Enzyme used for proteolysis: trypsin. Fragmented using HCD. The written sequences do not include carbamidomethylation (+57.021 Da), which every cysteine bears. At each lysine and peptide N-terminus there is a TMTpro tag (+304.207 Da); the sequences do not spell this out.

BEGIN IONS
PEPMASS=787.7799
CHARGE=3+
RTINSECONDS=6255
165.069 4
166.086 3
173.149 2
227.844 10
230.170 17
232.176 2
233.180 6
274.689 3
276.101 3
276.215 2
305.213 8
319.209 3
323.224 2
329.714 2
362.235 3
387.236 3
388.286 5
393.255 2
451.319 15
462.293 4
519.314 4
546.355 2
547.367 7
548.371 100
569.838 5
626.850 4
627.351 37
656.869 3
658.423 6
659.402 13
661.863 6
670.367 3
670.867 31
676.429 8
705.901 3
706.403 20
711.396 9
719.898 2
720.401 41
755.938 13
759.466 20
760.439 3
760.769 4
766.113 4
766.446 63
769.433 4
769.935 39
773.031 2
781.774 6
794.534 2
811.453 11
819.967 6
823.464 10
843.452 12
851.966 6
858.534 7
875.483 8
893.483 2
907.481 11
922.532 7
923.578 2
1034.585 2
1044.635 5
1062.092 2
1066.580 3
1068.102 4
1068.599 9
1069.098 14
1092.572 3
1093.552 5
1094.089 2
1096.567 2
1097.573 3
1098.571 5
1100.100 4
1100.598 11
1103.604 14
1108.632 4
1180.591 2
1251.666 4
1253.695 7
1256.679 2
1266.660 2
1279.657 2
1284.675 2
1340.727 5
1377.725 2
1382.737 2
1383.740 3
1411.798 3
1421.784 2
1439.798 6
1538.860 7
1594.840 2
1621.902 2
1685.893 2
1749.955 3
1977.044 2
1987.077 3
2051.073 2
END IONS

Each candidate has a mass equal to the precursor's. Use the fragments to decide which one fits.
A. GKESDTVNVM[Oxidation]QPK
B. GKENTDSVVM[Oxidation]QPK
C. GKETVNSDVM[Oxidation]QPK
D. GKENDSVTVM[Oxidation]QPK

Candidate B. The b and y ion matches total 17 for A, 24 for B, 17 for C and 18 for D.

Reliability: secure, 99%
Matched peaks: 451.32 is y1 +K, 548.37 is y2 +P, 274.69 is y2^2, 676.43 is y3 +Q, 823.46 is y4 +M[Oxidation], 922.53 is y5 +V, 1108.63 is y7 +SV, 362.24 is b1 +G, 794.53 is b2 +K, 923.58 is b3 +E, 462.29 is b3^2, 519.31 is b4^2 +N, 569.84 is b5^2 +T, 1253.70 is b6 +D, 627.35 is b6^2, 1340.73 is b7 +S, 670.87 is b7^2, 1439.80 is b8 +V, 720.40 is b8^2, 1538.86 is b9 +V, 769.94 is b9^2, 1685.89 is b10 +M[Oxidation], 843.45 is b10^2, 907.48 is b11^2 +Q, 658.42 is y3-H2O, 659.40 is y3-NH3, 759.47 is y4-CH4SO, 858.53 is y5-CH4SO, 1044.64 is y7-CH4SO, 661.86 is b7-H2O^2, 1421.78 is b8-H2O, 711.40 is b8-H2O^2, 1621.90 is b10-CH4SO, 1749.96 is b11-CH4SO, 1411.80 is a8, 766.45 is precursor-CH4SO^3, 781.77 is precursor-H2O^3, 276.10 is int. M[Oxidation]Q, 305.21 is whole tag